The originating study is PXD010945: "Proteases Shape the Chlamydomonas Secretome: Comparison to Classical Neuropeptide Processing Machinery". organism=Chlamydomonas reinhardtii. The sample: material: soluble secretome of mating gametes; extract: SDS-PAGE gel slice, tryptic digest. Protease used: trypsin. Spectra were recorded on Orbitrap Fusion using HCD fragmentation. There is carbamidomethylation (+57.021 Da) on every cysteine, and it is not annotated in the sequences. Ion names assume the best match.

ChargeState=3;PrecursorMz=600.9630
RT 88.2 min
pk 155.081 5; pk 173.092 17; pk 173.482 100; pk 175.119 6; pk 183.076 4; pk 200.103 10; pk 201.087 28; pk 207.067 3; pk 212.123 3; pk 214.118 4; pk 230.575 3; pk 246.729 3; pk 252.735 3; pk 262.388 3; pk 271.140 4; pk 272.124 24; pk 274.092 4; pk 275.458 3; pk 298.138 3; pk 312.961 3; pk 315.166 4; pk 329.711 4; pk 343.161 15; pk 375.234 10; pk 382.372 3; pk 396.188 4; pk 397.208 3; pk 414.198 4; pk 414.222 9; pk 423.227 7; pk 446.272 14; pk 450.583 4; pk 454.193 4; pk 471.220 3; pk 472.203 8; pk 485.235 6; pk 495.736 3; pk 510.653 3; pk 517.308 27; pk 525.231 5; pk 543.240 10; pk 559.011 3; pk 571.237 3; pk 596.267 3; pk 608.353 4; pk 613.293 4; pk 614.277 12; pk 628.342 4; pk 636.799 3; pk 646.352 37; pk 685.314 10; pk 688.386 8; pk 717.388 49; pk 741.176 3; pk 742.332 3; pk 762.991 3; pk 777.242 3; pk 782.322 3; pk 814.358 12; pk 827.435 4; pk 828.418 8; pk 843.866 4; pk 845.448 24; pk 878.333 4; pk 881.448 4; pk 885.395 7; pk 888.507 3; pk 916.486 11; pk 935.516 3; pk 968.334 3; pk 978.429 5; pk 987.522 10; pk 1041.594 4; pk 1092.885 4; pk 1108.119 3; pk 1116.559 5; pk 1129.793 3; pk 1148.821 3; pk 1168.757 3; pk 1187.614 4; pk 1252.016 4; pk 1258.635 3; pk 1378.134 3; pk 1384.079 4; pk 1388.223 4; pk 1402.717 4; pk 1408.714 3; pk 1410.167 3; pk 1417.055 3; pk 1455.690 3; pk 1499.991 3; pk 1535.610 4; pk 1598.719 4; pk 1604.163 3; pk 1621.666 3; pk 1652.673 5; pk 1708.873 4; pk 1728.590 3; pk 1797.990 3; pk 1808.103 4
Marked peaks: 175.12 is y1, 375.23 is y3, 446.27 is y4, 517.31 is y5, 646.35 is y6, 717.39 is y7, 845.45 is y8, 423.23 is y8^2+, 916.49 is y9, 987.52 is y10, 1116.56 is y11, 1258.64 is y13, 201.09 is b2, 272.12 is b3, 343.16 is b4, 472.20 is b5, 543.24 is b6, 614.28 is b7, 685.31 is b8, 814.36 is b9, 885.40 is b10, 628.34 is y6-H2O, 315.17 is y6-NH3^2+, 827.44 is y8-H2O, 828.42 is y8-NH3, 414.22 is y8-H2O^2+, 183.08 is b2-H2O, 454.19 is b5-H2O, 525.23 is b6-H2O, 596.27 is b7-H2O, 173.09 is a2, 200.10 is internal AQ, 214.12 is internal AAA, 271.14 is internal AAQ
Sequences that fit:
1. AEAAEAAAEAAQAEAASLR, probability 99%
Protein: Uncharacterized protein (CHLRE_12g522800v5, A0A2K3D465)
Protein positions: 186-204
Taxon: Chlamydomonas reinhardtii